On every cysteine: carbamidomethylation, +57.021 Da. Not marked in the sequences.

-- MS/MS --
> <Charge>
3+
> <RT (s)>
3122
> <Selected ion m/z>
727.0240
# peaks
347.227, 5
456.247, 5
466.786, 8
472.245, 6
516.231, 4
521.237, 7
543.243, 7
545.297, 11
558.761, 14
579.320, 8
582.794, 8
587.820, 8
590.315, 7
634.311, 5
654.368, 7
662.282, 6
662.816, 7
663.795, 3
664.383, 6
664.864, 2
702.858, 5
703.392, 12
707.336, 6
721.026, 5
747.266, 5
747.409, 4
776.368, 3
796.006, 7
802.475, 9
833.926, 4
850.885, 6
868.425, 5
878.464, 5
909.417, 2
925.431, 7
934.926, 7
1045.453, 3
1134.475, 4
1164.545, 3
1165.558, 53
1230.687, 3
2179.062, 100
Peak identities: 347.227 [y3], 590.315 [y5], 703.392 [y6], 802.475 [y7], 587.820 [y10^2], 776.368 [b6], 1134.475 [b9], 850.885 [b14-NH3^2], 721.026 [prec-H2O^3], 2179.062 [prec]
Best hit: RLEDFDNDEDKVIQDSLK
Assignment confidence: 90%
Not ruled out: none close
Modifications: none
Chemical formula: C92H147N25O36
Calculated monoisotopic mass: 2178.0441 Da
Precursor mass error: +2.8 ppm
Matched intensity: 41%
Cleavages seen: 7 of 17
Order taken from the database: R1-D6, N7-D8, D10-K11, Q14-D15, S16-K18

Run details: The sample originates from Flavobacterium johnsoniae. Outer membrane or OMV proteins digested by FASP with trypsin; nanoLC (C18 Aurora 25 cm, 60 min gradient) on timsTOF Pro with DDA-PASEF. Proteolysis: trypsin. Tandem mass spectra were obtained on timsTOF Pro.